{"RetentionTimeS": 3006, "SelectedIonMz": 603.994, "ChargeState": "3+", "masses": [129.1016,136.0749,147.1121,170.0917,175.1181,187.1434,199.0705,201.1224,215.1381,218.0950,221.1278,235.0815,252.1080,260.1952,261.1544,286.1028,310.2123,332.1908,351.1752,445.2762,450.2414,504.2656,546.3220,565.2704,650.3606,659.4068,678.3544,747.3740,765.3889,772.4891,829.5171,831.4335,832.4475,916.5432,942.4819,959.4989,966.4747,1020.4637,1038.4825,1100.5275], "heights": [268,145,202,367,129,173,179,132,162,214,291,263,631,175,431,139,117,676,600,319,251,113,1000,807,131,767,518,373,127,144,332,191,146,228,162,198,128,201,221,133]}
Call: NHVVDISESGLITIAGGK - confident, 99%
Protein match: Glycerol-3-phosphate dehydrogenase, mitochondrial (GPD2, A0A8C0YXP4)
Measured neutral mass: 1808.960 Da
Assigned peaks: 129.1016 (y1-H2O), 147.1121 (y1), 187.1434 (internal IT-CO), 201.1224 (internal IS), 215.1381 (internal IT), 235.0815 (b2-NH3), 252.1080 (b2), 261.1544 (y3), 332.1908 (y4), 351.1752 (b3), 445.2762 (y5), 450.2414 (b4), 546.3220 (y6), 565.2704 (b5), 650.3606 (a6), 659.4068 (y7), 678.3544 (b6), 747.3740 (b7-H2O), 765.3889 (b7), 772.4891 (y8), 829.5171 (y9), 916.5432 (y10), 1020.4637 (b10-H2O), 1038.4825 (b10)

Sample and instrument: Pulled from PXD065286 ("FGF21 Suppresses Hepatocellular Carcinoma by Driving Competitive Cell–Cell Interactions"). Material from Canis lupus familiaris was analysed. Conditions of this sample: strain: MDCK; material: cells; genotype: FLAG-tagged ASK1 stable expression with tetracycline-inducible Scrib shRNA; extract: biotin switch, anti-FLAG immunoprecipitation of ASK1, trypsin digest. Protein digestion was performed with trypsin. Measurements were performed with Q Exactive as the instrument.